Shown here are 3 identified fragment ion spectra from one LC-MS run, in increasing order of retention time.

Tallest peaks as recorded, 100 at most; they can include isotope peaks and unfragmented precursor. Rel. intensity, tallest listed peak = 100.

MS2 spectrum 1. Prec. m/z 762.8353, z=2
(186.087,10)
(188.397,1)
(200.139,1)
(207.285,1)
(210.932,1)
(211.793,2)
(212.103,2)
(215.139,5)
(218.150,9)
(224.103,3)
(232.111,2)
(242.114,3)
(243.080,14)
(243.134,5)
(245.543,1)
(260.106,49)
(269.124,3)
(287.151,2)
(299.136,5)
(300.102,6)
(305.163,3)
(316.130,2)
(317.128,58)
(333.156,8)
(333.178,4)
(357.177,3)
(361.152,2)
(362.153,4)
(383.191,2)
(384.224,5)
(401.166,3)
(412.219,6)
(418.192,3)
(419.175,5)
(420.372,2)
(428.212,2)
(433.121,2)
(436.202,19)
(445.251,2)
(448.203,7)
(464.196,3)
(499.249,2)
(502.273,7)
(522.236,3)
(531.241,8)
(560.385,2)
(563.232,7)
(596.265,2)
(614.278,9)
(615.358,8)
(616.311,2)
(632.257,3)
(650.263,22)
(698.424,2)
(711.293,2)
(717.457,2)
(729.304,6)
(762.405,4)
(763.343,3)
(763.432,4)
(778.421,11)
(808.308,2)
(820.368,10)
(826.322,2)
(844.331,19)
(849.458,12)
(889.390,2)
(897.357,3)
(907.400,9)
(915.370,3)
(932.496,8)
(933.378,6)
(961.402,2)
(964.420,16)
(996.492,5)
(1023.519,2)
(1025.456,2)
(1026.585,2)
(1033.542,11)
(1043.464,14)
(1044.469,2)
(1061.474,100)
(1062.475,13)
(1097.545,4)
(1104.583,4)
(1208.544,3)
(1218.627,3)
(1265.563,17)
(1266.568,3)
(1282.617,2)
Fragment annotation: y2 (218.15) | y3 (333.18) | y4 (448.20) | y5 (563.23) | y6 (650.26) | y8 (820.37) | y9 (907.40) | y10 (964.42) | y11 (1061.47) | y11^2 (531.24) | y12 (1208.54) | y13 (1265.56) | b2 (260.11) | b3 (317.13) | b4 (464.20) | y2-18 (200.14) | y6-18 (632.26) | y9-18 (889.39) | y11-18 (1043.46) | y11-18^2 (522.24) | y12-17^2 (596.27) | b2-17 (243.08) | b3-17 (300.10) | a2 (232.11) | a4 (436.20) | QG internal (186.09) | PGS-18 internal (224.10) | PGS internal (242.11) | PGSG internal (299.14) | QGF internal (333.16) | PGSGI internal (412.22) | SDDD internal (433.12) | PGSGIS internal (499.25) | y11-18+i (1044.47) | y11+i (1062.48) | y13+i (1266.57)
Best candidate: MQGFPGSGISDDDAK, 0.99
Bonds covered: 11 of 14; Protein's organism: Chlorobaculum tepidum; Measured neutral mass: 1523.656 Da
Probably mixed in: LENATM[+15.9949]AYLGQAAR/2 at m/z 762.88, with b2 (243.13) | b3 (357.18) | b4 (428.21) | y4 (445.25) | y5 (502.27) | y6 (615.36) | y7 (778.42) | y8 (849.46) | y9 (996.49) | y10 (1097.55) | y12 (1282.62)

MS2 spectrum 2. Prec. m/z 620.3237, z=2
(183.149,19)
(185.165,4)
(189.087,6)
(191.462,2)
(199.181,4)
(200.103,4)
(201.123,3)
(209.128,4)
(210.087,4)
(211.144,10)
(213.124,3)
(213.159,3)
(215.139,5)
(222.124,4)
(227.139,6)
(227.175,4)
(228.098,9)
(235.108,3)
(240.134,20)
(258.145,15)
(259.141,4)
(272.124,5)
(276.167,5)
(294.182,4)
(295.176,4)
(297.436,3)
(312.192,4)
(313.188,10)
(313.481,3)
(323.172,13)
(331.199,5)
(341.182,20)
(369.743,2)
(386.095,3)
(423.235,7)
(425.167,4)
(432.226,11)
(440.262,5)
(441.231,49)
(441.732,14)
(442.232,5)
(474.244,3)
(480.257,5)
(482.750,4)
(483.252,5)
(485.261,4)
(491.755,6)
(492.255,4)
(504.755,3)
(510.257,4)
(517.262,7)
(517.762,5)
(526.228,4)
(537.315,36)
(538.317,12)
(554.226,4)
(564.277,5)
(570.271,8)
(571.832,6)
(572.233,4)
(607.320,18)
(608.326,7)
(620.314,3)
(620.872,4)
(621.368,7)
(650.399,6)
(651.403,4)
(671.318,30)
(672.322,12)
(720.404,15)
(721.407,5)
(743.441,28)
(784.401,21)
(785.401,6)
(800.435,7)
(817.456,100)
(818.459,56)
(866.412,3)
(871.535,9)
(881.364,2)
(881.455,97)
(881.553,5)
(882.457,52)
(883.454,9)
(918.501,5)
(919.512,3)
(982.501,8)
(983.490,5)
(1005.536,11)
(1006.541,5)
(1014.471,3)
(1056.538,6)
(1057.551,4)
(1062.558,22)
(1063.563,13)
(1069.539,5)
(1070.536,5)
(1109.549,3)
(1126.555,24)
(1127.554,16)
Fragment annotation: y2 (276.17) | y3 (423.24) | y4 (570.27) | y5 (671.32) | y6 (784.40) | y7 (881.46) | y7^2 (441.23) | y8 (982.50) | y8^2 (491.76) | y9 (1069.54) | y10 (1126.56) | b3 (258.15) | y2-17 (259.14) | y5-64 (607.32) | y6-64 (720.40) | y7-64 (817.46) | y7-18^2 (432.23) | y8-64 (918.50) | y8-18^2 (482.75) | y9-64 (1005.54) | y10-64 (1062.56) | b3-18 (240.13) | b4-18 (341.18) | PL-28 internal (183.15) | ST internal (189.09) | PL internal (211.14) | LT internal (215.14) | TPL-18 internal (294.18) | TPL internal (312.19) | y7^2+i (441.73) | y7^2+2i (442.23) | y8-18^2+i (483.25) | y8^2+i (492.26) | y5-64+i (608.33) | y5+i (672.32) | y6-64+i (721.41) | y6+i (785.40) | y7-64+i (818.46) | y7+i (882.46) | y7+2i (883.45) | y8-64+i (919.51) | y9-64+i (1006.54) | y10-64+i (1063.56) | y9+i (1070.54) | y10+i (1127.55)
Best candidate: IGSTPLTM[+15.9949]FTR, 0.99
Bonds covered: 9 of 10; Protein's organism: Chlorobaculum tepidum; Measured neutral mass: 1238.633 Da

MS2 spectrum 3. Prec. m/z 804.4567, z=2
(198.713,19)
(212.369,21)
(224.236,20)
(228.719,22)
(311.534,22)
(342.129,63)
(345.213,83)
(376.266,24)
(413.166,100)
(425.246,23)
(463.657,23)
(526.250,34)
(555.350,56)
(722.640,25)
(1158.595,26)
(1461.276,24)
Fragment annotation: y3 (345.21) | y5 (555.35) | b3 (342.13) | b4 (413.17) | b5 (526.25)
Best candidate: [-17.0265]-QTEAIIFGPIPLPTK, 0.90
Bonds covered: 5 of 14; Protein's organism: Chlorobaculum tepidum; Measured neutral mass: 1606.899 Da

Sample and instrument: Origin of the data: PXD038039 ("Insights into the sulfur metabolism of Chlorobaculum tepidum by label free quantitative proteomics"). Organism of origin: Chlorobaculum tepidum TLS. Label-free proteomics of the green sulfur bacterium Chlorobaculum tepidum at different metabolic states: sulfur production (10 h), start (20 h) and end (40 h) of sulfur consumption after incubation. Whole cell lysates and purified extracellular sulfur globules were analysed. Sample details: material: extracellular sulfur globules; time: 20 hours post incubation. Digestion enzyme: trypsin. Fragmentation was done with HCD.